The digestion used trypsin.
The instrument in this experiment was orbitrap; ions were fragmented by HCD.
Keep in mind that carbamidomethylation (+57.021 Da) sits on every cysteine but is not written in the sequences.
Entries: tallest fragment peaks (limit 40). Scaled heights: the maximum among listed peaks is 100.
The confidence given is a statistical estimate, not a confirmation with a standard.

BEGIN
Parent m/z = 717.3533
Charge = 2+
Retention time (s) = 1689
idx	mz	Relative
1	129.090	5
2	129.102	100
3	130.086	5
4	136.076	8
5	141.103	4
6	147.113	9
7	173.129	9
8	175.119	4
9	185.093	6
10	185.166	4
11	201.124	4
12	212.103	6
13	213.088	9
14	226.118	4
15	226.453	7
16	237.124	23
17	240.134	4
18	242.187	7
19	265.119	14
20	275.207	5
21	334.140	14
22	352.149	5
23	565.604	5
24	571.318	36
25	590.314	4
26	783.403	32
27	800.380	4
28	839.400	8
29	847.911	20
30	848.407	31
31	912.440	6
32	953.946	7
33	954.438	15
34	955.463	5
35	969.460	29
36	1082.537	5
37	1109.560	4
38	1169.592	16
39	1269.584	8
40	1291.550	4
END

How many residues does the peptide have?
Residue count: 13.

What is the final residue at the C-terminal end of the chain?
R, that is, arginine.

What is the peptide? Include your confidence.
1. TYSIGEPDPEVAR (fairly high, 90%)

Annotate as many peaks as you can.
[(571.318, "y5"), (783.403, "y7"), (969.460, "y9"), (237.124, "a2"), (1169.592, "y11"), (334.140, "b3-H2O"), (265.119, "b2"), (136.076, "Y immonium"), (912.440, "y8"), (352.149, "b3"), (1082.537, "y10"), (175.119, "y1")]

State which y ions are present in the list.
y1, y5, y7, y8, y9, y10 and y11.

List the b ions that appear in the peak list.
b2 and b3.

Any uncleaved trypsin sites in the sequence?
None were missed.

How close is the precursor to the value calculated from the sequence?
Error +6.0 ppm vs. calculated m/z 717.3490.